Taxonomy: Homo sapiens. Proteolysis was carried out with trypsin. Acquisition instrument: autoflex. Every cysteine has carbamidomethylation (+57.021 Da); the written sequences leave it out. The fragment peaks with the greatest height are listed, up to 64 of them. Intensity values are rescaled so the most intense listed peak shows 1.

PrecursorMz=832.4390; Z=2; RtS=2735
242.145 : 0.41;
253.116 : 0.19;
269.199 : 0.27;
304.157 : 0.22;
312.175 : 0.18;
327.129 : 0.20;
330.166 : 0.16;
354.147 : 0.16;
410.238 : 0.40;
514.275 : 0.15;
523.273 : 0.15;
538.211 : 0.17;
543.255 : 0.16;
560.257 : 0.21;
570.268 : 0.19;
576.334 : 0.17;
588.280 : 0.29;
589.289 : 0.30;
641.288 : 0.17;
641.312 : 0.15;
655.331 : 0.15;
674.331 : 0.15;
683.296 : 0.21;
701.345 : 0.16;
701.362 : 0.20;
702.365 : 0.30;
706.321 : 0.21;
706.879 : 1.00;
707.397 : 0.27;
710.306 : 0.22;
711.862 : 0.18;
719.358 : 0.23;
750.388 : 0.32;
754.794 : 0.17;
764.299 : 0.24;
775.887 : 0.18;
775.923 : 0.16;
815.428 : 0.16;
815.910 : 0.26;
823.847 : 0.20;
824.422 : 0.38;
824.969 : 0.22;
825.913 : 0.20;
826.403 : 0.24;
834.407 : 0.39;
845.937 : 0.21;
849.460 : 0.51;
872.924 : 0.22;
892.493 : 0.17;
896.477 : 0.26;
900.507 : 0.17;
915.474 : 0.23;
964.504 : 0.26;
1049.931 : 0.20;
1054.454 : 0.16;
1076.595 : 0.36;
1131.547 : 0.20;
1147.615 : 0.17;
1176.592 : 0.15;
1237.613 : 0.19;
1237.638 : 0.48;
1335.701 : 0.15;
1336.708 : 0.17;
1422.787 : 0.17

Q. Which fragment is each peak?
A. 576.334 -> y5, 750.388 -> y7 +SS, 849.460 -> y8 +V, 1076.595 -> y10 +LN, 1335.701 -> y12 +VC, 711.862 -> y13^2 +S, 775.887 -> y14^2 +Q, 242.145 -> b2 +IQ, 588.280 -> b5 +SVC, 701.362 -> b6 +L, 410.238 -> b4-H2O, 570.268 -> b5-H2O, 896.477 -> b8-H2O, 1336.708 -> y12 iso1

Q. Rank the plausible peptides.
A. IQSVCLNVSSTLQSK 0.99

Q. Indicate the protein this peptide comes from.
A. Integrator complex subunit 7 (INTS7, Q9NVH2), residues 847 to 861.

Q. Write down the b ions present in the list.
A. b2, b5 and b6.